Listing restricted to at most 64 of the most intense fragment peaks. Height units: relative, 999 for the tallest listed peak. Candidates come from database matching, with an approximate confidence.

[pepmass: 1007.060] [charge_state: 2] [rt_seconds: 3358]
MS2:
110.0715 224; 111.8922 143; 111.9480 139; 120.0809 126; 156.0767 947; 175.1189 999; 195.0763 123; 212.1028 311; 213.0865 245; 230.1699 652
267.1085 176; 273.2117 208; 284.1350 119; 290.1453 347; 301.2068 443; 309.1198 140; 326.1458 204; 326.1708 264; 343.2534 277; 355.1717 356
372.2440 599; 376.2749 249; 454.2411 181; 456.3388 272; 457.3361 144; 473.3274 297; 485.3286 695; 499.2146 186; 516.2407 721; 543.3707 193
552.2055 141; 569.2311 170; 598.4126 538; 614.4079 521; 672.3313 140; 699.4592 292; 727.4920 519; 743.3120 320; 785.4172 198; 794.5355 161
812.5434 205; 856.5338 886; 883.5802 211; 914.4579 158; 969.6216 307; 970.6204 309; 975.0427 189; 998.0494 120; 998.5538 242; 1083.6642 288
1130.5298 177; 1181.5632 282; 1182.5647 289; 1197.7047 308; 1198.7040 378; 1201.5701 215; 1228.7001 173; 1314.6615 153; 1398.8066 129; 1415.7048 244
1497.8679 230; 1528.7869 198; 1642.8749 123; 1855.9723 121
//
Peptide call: [TMT6plex]-AALLTLASEELGVPEDR
Est. probability: 99%
Modified residues: a TMT 6/10/11-plex tag on the N-terminus
Formula: C85[13C]4H150N21[15N]O30
Fragment assignments:
175.1189 y1
290.1453 y2
516.2407 y4
672.3313 y6
785.4172 y7
914.4579 y8
1130.5298 y10
1201.5701 y11
1314.6615 y12
1415.7048 y13
1528.7869 y14
301.2068 b1
372.2440 b2
485.3286 b3
598.4126 b4
699.4592 b5
812.5434 b6
883.5802 b7
970.6204 b8
1228.7001 b10
1398.8066 b12
1497.8679 b13
499.2146 y4-NH3
794.5355 b6-H2O
273.2117 a1
457.3361 a3
998.0494 precursor-H2O++
326.1708 VPE internal
230.1699 whole tag
998.5538 precursor-H2O++ iso1

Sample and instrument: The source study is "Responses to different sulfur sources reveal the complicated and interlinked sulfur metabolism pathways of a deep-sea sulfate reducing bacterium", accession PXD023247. The specimen is from Oceanidesulfovibrio marinus. Conditions of this sample: run type: fraction series; strain: CS1; material: cells. Protease used: trypsin. Acquired on Q Exactive Plus with HCD.